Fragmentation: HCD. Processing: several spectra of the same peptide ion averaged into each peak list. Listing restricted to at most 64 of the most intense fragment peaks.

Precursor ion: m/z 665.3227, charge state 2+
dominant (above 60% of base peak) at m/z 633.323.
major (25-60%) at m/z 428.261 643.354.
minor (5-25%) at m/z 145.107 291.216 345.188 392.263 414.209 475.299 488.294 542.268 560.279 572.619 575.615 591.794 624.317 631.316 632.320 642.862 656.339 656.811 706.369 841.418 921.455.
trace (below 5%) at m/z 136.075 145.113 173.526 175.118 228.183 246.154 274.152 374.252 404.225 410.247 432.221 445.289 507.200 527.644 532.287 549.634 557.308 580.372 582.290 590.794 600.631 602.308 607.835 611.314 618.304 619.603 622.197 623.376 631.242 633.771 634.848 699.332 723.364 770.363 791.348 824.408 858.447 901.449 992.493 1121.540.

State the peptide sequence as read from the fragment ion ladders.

A neutral mass of 1328.631 Da follows from the precursor at m/z 665.3227 with charge 2+.

y ions: C-terminus first, starting mass water plus a proton (19.018):
y1 291.216: +272.198 = K(+144.10)
y2 392.263: +101.047 = T
y 699.332: +307.069 = an unresolved gap
y 770.363: +71.031 = A
Delta mass, final y ion to intact peptide (MH+): 559.28 = an unresolved gap

From a start of one proton (1.007), the b ions read from the N-terminal end:
b1 274.152: +273.145 = E with the terminal +144.10
b2 345.188: +71.036 = A
b3 432.221: +87.033 = S
b4 560.279: +128.058 = Q
b5 631.316: +71.037 = A
b 791.348: +160.032 = possibly C + G (order not shown)
Subtracting water and the last b ion from MH+: 520.28 = an unresolved gap

Given the precursor mass, the b ion at 791.348 and the y ion at 392.263 break bonds that are 147.03 apart: M(+15.99)

What the steps support is (+144.10)-EASQA<gap 160.032>M(+15.99)TK(+144.10); they leave the rest open.

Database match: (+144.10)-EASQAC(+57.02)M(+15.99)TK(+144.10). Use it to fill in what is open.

Gap 160.032 -> C(+57.02) (160.031)
Whole peptide: calculated 1328.631 Da, measured 1328.631.

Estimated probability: 0.99
Assignments: 145.107 intact tag, 246.154 a1+, 274.152 b1+, 291.216 y1+, 345.188 b2+, 374.252 y2-H2O+, 392.263 y2+, 404.225 a3+, 414.209 b3-H2O+, 432.221 b3+, 475.299 y3-CH4SO+, 532.287 a4+, 542.268 b4-H2O+, 560.279 b4+, 631.316 b5+, 633.323 precursor-CH4SO++, 656.811 precursor-NH3++, 699.332 y4+, 706.369 y5-CH4SO+, 770.363 y5+, 791.348 b6+, 921.455 y7-CH4SO+, 992.493 y8-CH4SO+